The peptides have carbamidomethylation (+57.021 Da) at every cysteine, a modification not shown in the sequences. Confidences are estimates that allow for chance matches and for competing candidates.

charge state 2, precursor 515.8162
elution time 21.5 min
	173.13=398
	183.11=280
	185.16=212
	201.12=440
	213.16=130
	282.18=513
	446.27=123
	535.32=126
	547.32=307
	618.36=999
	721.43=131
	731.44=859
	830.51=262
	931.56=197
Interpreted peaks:
y4: 446.27
y5 +T: 547.32
y6 +A: 618.36
y7 +I: 731.44
y8 +V: 830.51
y9 +T: 931.56
b2 +VT: 201.12
b2-H2O: 183.11
b3-H2O: 282.18
a2: 173.13
int. VI-CO: 185.16
int. VI: 213.16
Plausible peptides:
1. VTVIATGLTR (0.99)
Modifications: none; Chemical formula: C45H83N13O14; Calculated monoisotopic mass: 1029.6182 Da; Precursor error: -0.4 ppm; Order taken from the database: G7-R10

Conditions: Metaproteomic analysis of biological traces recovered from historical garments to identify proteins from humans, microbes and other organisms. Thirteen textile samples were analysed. Experimental condition: material: biological traces on historical clothing; extract: SDS-PAGE single band, trypsin digest. Protease: trypsin. What were the spectra measured on? Orbitrap Astral.